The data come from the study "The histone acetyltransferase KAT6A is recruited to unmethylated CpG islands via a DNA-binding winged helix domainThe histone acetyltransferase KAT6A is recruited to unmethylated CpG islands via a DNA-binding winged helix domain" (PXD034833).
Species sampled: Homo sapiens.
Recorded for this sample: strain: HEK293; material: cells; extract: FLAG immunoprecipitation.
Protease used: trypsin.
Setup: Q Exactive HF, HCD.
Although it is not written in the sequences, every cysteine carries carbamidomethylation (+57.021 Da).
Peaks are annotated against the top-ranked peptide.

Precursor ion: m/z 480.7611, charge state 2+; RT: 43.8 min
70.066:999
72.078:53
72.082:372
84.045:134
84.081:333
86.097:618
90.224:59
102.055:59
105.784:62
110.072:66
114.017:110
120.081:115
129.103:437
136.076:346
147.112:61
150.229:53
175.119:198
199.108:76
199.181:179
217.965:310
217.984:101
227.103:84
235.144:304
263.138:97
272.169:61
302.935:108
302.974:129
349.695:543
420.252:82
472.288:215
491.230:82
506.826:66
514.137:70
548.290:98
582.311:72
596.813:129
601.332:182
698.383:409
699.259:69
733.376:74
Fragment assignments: y_1 +R 175.119; y_2 +P 272.169; y_4 +SI 472.288; y_5 +E 601.332; y_6 +P 698.383; y_6^2 349.695; b_2 +VY 263.138; a_2 235.144; internal PE-CO 199.108; internal PE 227.103; imm. P 70.066; imm. V 72.082; imm. E-H2O 84.045; imm. L/I 86.097; imm. E 102.055; imm. Y 136.076
Possible sequences: {"VYPESIPR": "very strong, 98%"}
Modifications: none | Molecular formula: C44H69N11O13 | Monoisotopic mass: 959.5076 Da | Share of listed intensity explained: 62% | Protein: RPA-related protein RADX (RADX, Q6NSI4) | Location: 701-708 | Precursor neutral mass: 959.508 Da | Order taken from the database: V1-Y2, S5-I6